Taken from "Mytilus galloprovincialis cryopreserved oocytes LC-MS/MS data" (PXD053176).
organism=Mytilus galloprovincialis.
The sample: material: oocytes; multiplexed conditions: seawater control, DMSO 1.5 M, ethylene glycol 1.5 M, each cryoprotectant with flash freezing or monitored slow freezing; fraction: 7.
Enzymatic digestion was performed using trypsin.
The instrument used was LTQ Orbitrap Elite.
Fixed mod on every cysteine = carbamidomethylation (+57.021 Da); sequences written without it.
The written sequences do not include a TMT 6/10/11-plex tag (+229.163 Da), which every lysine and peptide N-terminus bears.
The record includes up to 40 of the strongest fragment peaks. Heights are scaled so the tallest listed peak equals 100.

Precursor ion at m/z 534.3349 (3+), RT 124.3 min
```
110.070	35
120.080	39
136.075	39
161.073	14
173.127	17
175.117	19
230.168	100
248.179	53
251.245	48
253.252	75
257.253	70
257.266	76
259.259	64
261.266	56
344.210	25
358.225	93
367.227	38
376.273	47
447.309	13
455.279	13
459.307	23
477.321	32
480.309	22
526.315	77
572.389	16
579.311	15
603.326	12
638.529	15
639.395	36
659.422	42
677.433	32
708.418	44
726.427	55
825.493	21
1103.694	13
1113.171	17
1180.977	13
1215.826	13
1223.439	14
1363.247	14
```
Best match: QPAISVVSLTK (confidence 99%)
Mods: only the fixed ones
Calculated monoisotopic mass: 1599.9965 Da
Mass error: -8.5 ppm
Matched intensity: 43%
Cleavages seen: 9 of 10
Protein match: Saposin (MGAL_10B011361, A0A8B6D0W8)
Peak annotations: 230.168 = whole tag, 358.225 = b1, 376.273 = y1, 455.279 = b2, 459.307 = y2-18, 477.321 = y2, 526.315 = b3, 572.389 = y3-18, 639.395 = b4, 659.422 = y4-18, 677.433 = y4, 708.418 = b5-18, 726.427 = b5, 825.493 = b6